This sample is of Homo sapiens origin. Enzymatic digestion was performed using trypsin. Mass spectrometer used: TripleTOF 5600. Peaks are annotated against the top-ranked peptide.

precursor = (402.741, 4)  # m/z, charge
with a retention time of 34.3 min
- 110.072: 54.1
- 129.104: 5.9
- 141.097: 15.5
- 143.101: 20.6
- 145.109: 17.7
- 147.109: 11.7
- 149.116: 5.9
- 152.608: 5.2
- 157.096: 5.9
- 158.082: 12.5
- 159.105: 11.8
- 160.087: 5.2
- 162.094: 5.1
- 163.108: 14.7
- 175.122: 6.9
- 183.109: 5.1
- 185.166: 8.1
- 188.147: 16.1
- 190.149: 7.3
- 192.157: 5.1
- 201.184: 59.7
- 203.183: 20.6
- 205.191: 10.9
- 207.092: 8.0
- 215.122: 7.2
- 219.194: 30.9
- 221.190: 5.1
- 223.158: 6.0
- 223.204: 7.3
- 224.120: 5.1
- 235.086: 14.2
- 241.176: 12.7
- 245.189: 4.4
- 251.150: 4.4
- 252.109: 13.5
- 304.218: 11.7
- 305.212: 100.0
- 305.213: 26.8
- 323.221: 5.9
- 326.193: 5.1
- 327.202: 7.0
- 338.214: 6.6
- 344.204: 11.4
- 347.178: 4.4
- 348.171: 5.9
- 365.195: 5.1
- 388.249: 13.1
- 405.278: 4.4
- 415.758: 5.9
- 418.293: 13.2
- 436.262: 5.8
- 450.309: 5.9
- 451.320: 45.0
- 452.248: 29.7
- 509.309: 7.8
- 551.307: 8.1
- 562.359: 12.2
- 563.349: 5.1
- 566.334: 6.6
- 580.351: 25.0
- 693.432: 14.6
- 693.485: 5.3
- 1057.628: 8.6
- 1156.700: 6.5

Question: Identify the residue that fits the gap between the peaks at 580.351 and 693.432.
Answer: The gap equals 113.081 and corresponds to leucine or isoleucine (L/I), which has a residue mass of 113.084.

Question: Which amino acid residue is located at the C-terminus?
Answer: K = lysine.

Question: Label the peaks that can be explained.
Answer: {"451.32": "y1 +K[iTRAQ8plex]", "580.35": "y2 +E", "693.43": "y3 +L", "415.76": "y4(2+) +H", "1057.63": "y6 +IN", "1156.70": "y7 +V", "452.25": "b1 +[iTRAQ8plex]-M[Oxidation]", "551.31": "b2 +V", "562.36": "y2-18", "327.20": "int(VIN)", "365.20": "int(INH)", "110.07": "imm(H)", "305.21": "cleaved tag"}

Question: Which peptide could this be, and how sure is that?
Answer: [iTRAQ8plex]-M[Oxidation]VINHLEK[iTRAQ8plex]
Confidence in the match: 0.99
Other possibilities: -

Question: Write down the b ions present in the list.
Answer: b1 and b2.